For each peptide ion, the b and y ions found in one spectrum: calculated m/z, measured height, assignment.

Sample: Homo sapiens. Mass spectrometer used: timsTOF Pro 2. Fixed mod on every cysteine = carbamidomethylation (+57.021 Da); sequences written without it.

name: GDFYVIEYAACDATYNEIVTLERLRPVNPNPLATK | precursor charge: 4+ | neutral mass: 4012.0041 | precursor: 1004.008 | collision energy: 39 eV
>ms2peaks
m_z = 320.124; relInt = 56; assignment = b3
m_z = 483.187; relInt = 16; assignment = b4
m_z = 582.256; relInt = 100; assignment = b5
m_z = 695.340; relInt = 44; assignment = b6
m_z = 824.383; relInt = 21; assignment = b7
m_z = 987.446; relInt = 42; assignment = b8
m_z = 1058.483; relInt = 28; assignment = b9
m_z = 1129.520; relInt = 27; assignment = b10
m_z = 1442.753; relInt = 31; assignment = y25^2

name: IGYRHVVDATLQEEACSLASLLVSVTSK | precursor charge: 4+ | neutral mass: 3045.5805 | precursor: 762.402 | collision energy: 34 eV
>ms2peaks
m_z = 335.193; relInt = 32; assignment = y3
m_z = 367.226; relInt = 25; assignment = y7^2
m_z = 413.240; relInt = 48; assignment = b7^2
m_z = 423.768; relInt = 31; assignment = y8^2
m_z = 434.261; relInt = 11; assignment = y4
m_z = 470.754; relInt = 45; assignment = b8^2
m_z = 490.277; relInt = 24; assignment = b4
m_z = 502.803; relInt = 41; assignment = y10^2
m_z = 521.293; relInt = 37; assignment = y5
m_z = 556.796; relInt = 26; assignment = b10^2
m_z = 613.338; relInt = 30; assignment = b11^2
m_z = 620.361; relInt = 73; assignment = y6
m_z = 627.336; relInt = 3; assignment = b5
m_z = 677.367; relInt = 49; assignment = b12^2
m_z = 682.876; relInt = 38; assignment = y13^2
m_z = 726.405; relInt = 12; assignment = b6
m_z = 733.445; relInt = 100; assignment = y7
m_z = 741.889; relInt = 27; assignment = b13^2
m_z = 806.410; relInt = 45; assignment = b14^2
m_z = 825.473; relInt = 24; assignment = b7
m_z = 841.928; relInt = 35; assignment = b15^2
m_z = 846.529; relInt = 35; assignment = y8
m_z = 921.944; relInt = 14; assignment = b16^2
m_z = 933.562; relInt = 24; assignment = y9
m_z = 940.500; relInt = 21; assignment = b8
m_z = 965.460; relInt = 26; assignment = b17^2
m_z = 1004.599; relInt = 64; assignment = y10
m_z = 1011.537; relInt = 13; assignment = b9
m_z = 1022.002; relInt = 36; assignment = b18^2
m_z = 1101.036; relInt = 29; assignment = b20^2
m_z = 1112.585; relInt = 27; assignment = b10
m_z = 1117.683; relInt = 20; assignment = y11
m_z = 1157.578; relInt = 37; assignment = b21^2
m_z = 1204.715; relInt = 18; assignment = y12
m_z = 1214.120; relInt = 21; assignment = b22^2
m_z = 1225.669; relInt = 9; assignment = b11
m_z = 1682.850; relInt = 20; assignment = b15

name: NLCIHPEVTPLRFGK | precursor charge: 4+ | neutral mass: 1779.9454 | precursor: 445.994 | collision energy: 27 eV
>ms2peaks
m_z = 359.224; relInt = 100; assignment = y6^2
m_z = 388.165; relInt = 60; assignment = b3
m_z = 459.282; relInt = 98; assignment = y8^2
m_z = 572.330; relInt = 100; assignment = y10^2
m_z = 581.290; relInt = 66; assignment = b10^2
m_z = 620.388; relInt = 38; assignment = y5
m_z = 640.859; relInt = 26; assignment = y11^2
m_z = 717.441; relInt = 69; assignment = y6
m_z = 818.488; relInt = 49; assignment = y7
m_z = 1046.599; relInt = 39; assignment = y9

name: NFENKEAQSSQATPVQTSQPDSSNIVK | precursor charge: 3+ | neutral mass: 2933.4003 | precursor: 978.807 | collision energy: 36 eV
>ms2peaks
m_z = 718.326; relInt = 100; assignment = b13^2
m_z = 750.389; relInt = 81; assignment = y14^2
m_z = 762.342; relInt = 76; assignment = b6
m_z = 800.912; relInt = 83; assignment = y15^2
m_z = 816.387; relInt = 81; assignment = b15^2
m_z = 859.452; relInt = 77; assignment = y8
m_z = 1038.485; relInt = 71; assignment = b19^2
m_z = 1051.522; relInt = 55; assignment = y20^2
m_z = 1303.649; relInt = 6; assignment = y12

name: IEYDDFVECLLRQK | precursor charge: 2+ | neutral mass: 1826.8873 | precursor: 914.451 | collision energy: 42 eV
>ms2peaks
m_z = 243.134; relInt = 58; assignment = b2
m_z = 275.171; relInt = 18; assignment = y2
m_z = 431.272; relInt = 46; assignment = y3
m_z = 521.224; relInt = 25; assignment = b4
m_z = 544.357; relInt = 24; assignment = y4
m_z = 636.251; relInt = 45; assignment = b5
m_z = 657.441; relInt = 28; assignment = y5
m_z = 783.320; relInt = 29; assignment = b6
m_z = 817.471; relInt = 100; assignment = y6
m_z = 882.388; relInt = 18; assignment = b7
m_z = 946.514; relInt = 24; assignment = y7
m_z = 1011.431; relInt = 25; assignment = b8
m_z = 1045.582; relInt = 48; assignment = y8
m_z = 1192.651; relInt = 19; assignment = y9
m_z = 1284.545; relInt = 48; assignment = b10
m_z = 1553.730; relInt = 30; assignment = b12

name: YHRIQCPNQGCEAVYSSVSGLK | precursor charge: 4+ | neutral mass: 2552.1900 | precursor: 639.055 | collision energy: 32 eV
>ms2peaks
m_z = 301.130; relInt = 17; assignment = b2
m_z = 317.218; relInt = 17; assignment = y3
m_z = 404.250; relInt = 31; assignment = y4
m_z = 420.727; relInt = 29; assignment = y8^2
m_z = 429.706; relInt = 33; assignment = b6^2
m_z = 457.231; relInt = 27; assignment = b3
m_z = 503.319; relInt = 25; assignment = y5
m_z = 505.779; relInt = 34; assignment = y10^2
m_z = 535.253; relInt = 45; assignment = b8^2
m_z = 570.315; relInt = 44; assignment = b4
m_z = 590.351; relInt = 32; assignment = y6
m_z = 599.283; relInt = 64; assignment = b9^2
m_z = 627.793; relInt = 33; assignment = b10^2
m_z = 677.383; relInt = 98; assignment = y7
m_z = 698.373; relInt = 28; assignment = b5
m_z = 707.809; relInt = 39; assignment = b11^2
m_z = 772.330; relInt = 52; assignment = b12^2
m_z = 807.849; relInt = 57; assignment = b13^2
m_z = 840.446; relInt = 100; assignment = y8
m_z = 857.383; relInt = 41; assignment = b14^2
m_z = 858.404; relInt = 22; assignment = b6
m_z = 939.515; relInt = 26; assignment = y9
m_z = 955.457; relInt = 24; assignment = b7
m_z = 1010.552; relInt = 20; assignment = y10
m_z = 1025.947; relInt = 29; assignment = b17^2
m_z = 1069.500; relInt = 9; assignment = b8
m_z = 1139.594; relInt = 22; assignment = y11
m_z = 1254.580; relInt = 24; assignment = b10

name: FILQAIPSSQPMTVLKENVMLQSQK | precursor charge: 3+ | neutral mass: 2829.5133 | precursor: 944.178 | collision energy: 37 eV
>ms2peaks
m_z = 502.302; relInt = 40; assignment = b4
m_z = 573.340; relInt = 21; assignment = b5
m_z = 686.424; relInt = 33; assignment = b6
m_z = 873.468; relInt = 26; assignment = y15^2
m_z = 1073.056; relInt = 100; assignment = y19^2
m_z = 1076.541; relInt = 20; assignment = y9
m_z = 1129.598; relInt = 28; assignment = y20^2
m_z = 1165.116; relInt = 32; assignment = y21^2
m_z = 1229.146; relInt = 46; assignment = y22^2
m_z = 1285.688; relInt = 33; assignment = y23^2
m_z = 1517.836; relInt = 7; assignment = y13

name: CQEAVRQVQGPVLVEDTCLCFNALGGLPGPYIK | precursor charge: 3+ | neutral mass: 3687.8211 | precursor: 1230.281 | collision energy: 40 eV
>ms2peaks
m_z = 418.139; relInt = 7; assignment = b3
m_z = 627.306; relInt = 79; assignment = b11^2
m_z = 674.387; relInt = 72; assignment = y6
m_z = 844.493; relInt = 30; assignment = y8
m_z = 901.514; relInt = 45; assignment = y9
m_z = 955.475; relInt = 26; assignment = b17^2
m_z = 971.473; relInt = 61; assignment = b8
m_z = 998.487; relInt = 88; assignment = y18^2
m_z = 1014.598; relInt = 55; assignment = y10
m_z = 1085.635; relInt = 54; assignment = y11
m_z = 1092.033; relInt = 35; assignment = b19^2
m_z = 1099.531; relInt = 48; assignment = b9
m_z = 1156.553; relInt = 38; assignment = b10
m_z = 1169.084; relInt = 78; assignment = y21^2
m_z = 1295.656; relInt = 42; assignment = y24^2
m_z = 1394.664; relInt = 36; assignment = b24^2
m_z = 1423.175; relInt = 100; assignment = b25^2
m_z = 1508.228; relInt = 56; assignment = b27^2

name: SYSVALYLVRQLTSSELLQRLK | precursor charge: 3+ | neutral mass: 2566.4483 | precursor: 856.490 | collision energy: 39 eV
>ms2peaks
m_z = 338.135; relInt = 77; assignment = b3
m_z = 544.357; relInt = 71; assignment = y4
m_z = 621.324; relInt = 79; assignment = b6
m_z = 640.854; relInt = 77; assignment = b11^2
m_z = 644.385; relInt = 70; assignment = y11^2
m_z = 657.441; relInt = 37; assignment = y5
m_z = 697.396; relInt = 24; assignment = b12^2
m_z = 770.525; relInt = 85; assignment = y6
m_z = 784.388; relInt = 66; assignment = b7
m_z = 835.999; relInt = 59; assignment = y14^2
m_z = 974.073; relInt = 45; assignment = y16^2
m_z = 1030.615; relInt = 46; assignment = y17^2
m_z = 1066.134; relInt = 100; assignment = y18^2
m_z = 1073.631; relInt = 17; assignment = y9
m_z = 1159.184; relInt = 46; assignment = y20^2
m_z = 1174.679; relInt = 64; assignment = y10
m_z = 1211.179; relInt = 86; assignment = b21^2
m_z = 1287.763; relInt = 31; assignment = y11
m_z = 1393.784; relInt = 42; assignment = b12